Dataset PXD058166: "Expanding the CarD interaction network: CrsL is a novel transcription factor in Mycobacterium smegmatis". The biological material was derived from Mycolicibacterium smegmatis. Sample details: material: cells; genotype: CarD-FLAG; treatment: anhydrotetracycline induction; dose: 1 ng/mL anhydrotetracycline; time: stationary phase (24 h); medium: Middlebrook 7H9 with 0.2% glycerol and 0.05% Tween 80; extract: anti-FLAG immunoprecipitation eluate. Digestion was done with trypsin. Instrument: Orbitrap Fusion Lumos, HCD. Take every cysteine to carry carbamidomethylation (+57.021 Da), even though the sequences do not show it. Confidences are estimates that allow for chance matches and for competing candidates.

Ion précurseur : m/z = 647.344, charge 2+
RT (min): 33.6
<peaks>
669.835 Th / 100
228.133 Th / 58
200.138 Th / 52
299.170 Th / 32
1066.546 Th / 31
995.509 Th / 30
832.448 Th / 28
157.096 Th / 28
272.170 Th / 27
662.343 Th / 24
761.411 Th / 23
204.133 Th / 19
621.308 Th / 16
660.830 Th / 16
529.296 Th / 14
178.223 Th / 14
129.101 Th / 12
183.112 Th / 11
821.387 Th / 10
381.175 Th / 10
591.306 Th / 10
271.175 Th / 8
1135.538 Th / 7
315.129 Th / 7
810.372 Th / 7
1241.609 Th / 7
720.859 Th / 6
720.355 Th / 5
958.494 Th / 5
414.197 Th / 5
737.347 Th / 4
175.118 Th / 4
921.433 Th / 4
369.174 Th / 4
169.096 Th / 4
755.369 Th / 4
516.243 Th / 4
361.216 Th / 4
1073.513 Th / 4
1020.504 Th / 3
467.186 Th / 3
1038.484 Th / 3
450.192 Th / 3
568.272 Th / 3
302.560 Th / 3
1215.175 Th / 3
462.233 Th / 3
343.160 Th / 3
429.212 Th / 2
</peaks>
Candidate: NIAYAVATESVR, confident, 99%
PTMs: none
Calculated monoisotopic mass: 1292.6725 Da
Share of listed intensity explained: 45%
Bond coverage: 8 of 11
Precursor neutral mass: 1292.673 Da
Residues the ladder does not order: N1-I2, T8-E9, S10-V11
Annotated peaks:
228.13 → b_2+
200.14 → a_2+
299.17 → b_3+
1066.55 → y_10+
995.51 → y_9+
832.45 → y_8+
662.34 → y_6+
761.41 → y_7+
591.31 → y_5+
271.18 → a_3+
175.12 → y_1+
516.24 → b_5-NH3+
361.22 → y_3+
462.23 → b_4+
Apparently also in the isolation window: VGAADSTPPADWDKPLDGK, charge 3, m/z 647.32; its peaks: b_2+ 157.10, y_2+ 204.13, b_5+ 414.20, y_5+ 529.30, y_8+ 958.49, y_9+ 1073.51, y_11+ 1241.61